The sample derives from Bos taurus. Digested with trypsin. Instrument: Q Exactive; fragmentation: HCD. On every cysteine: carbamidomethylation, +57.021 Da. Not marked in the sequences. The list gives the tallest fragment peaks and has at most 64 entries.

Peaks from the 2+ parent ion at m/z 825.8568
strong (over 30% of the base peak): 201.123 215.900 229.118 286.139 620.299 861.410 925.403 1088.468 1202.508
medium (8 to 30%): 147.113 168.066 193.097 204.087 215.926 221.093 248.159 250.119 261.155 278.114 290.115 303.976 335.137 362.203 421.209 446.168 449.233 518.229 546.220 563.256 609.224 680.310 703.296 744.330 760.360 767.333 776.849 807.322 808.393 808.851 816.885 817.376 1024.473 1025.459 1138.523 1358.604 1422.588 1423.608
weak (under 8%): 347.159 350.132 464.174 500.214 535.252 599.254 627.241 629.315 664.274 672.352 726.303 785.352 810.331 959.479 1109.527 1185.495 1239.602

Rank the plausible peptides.
VEGYNYTGM(ox)GNSTNK (0.99)

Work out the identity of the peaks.
| m/z | ion |
|---|---|
| 147.113 | y1 |
| 261.155 | y2 |
| 362.203 | y3 |
| 449.233 | y4 |
| 620.299 | y6 |
| 767.333 | y7 |
| 925.403 | y9 |
| 1088.468 | y10 |
| 1202.508 | y11 |
| 1422.588 | y13 |
| 229.118 | b2 |
| 286.139 | b3 |
| 726.303 | b6 |
| 760.360 | y8-CH4SO |
| 807.322 | y8-NH3 |
| 861.410 | y9-CH4SO |
| 1024.473 | y10-CH4SO |
| 546.220 | b5-NH3 |
| 810.331 | b7-NH3 |
| 201.123 | a2 |
| 193.097 | internal GY-CO |
| 221.093 | internal GY |
| 250.119 | internal YN-CO |
| 278.114 | internal YN |
| 335.137 | internal GYN |
| 350.132 | internal EGY |
| 464.174 | internal EGYN |

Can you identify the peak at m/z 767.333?
m/z 767.333 represents y7, namely the last 7 residues (MGNSTNK), charge 1+.